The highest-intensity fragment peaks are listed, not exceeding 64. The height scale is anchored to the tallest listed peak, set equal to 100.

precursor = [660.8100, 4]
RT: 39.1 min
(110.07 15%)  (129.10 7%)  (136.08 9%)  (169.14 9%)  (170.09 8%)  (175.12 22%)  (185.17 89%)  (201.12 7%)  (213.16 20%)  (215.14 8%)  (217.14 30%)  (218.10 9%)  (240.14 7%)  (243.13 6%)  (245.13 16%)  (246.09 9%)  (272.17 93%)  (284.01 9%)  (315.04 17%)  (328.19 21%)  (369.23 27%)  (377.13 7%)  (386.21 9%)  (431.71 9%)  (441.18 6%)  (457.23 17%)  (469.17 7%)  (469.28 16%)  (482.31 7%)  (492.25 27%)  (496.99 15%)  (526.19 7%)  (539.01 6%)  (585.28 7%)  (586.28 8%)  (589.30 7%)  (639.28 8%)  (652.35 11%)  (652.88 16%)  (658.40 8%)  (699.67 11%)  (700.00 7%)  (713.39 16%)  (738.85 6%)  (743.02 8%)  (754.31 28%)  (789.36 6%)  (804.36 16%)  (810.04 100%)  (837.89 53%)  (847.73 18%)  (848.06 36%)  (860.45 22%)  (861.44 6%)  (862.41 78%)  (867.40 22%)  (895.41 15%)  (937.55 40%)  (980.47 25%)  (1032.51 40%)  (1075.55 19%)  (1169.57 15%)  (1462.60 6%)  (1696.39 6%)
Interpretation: VISDEHGIDPTGSYHGDSDLQLER - probable, 90%
Modified residues: none | Elemental formula: C111H170N32O43 | Theoretical neutral mass: 2639.2100 Da
Matched peaks:
ion	m/z
immonium H	110.07
immonium Y	136.08
y1	175.12
a2	185.17
b2	213.16
int SDEH	469.17
y10^2+	585.28
y5	658.40
y19^3+	699.67
y13^2+	738.85
y14^2+	789.36
y22^3+	810.04
y15^2+	837.89
y23^3+	847.73
y23^3+ isotope	848.06
y7	860.45
y16^2+	895.41
y18^2+	980.47
y9	1032.51
y10	1169.57

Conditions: Sample species: Homo sapiens. MS/MS fragmentation: HCD.